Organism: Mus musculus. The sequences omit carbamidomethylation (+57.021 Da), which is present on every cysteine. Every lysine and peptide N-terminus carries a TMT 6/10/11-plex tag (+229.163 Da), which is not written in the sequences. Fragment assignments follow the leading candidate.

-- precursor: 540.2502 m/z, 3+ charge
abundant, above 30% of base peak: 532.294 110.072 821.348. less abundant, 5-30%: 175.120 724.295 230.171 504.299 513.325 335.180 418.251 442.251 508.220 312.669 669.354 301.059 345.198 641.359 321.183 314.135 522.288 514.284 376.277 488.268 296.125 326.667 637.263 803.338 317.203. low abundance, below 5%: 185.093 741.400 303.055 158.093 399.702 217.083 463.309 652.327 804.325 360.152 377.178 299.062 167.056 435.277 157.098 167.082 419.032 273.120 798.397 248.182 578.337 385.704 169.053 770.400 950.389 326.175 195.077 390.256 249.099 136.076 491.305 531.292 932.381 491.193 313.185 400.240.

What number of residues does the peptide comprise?
Peptide length = 12 residues.

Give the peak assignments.
175.120,y1 +R
377.178,y3 +SN(deam)
508.220,y4 +M
637.263,y5 +E
724.295,y6 +S
821.348,y7 +P
950.389,y8 +E
317.203,b1 +S
418.251,b2 +T
532.294,b3 +N
669.354,b4 +H
335.180,b4++
798.397,b5 +E
399.702,b5++
158.093,y1-NH3
273.120,y2-NH3
360.152,y3-NH3
491.193,y4-NH3
803.338,y7-H2O
804.325,y7-NH3
932.381,y8-H2O
400.240,b2-H2O
514.284,b3-H2O
652.327,b4-NH3
326.175,b4-H2O++
326.667,b4-NH3++
390.256,a2
504.299,a3
641.359,a4
770.400,a5
157.098,int. PS-CO
167.082,int. PS-H2O
185.093,int. PS
217.083,int. SE
296.125,int. EPS-H2O
314.135,int. EPS
110.072,imm(H)
230.171,cleaved tag

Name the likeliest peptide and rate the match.
STNHEPSEMSN(deam)R, secure

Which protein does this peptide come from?
Cerebellin-1 (Cbln1, Q9R171), residues 69 to 80; it is shared, with other genes numbering 1.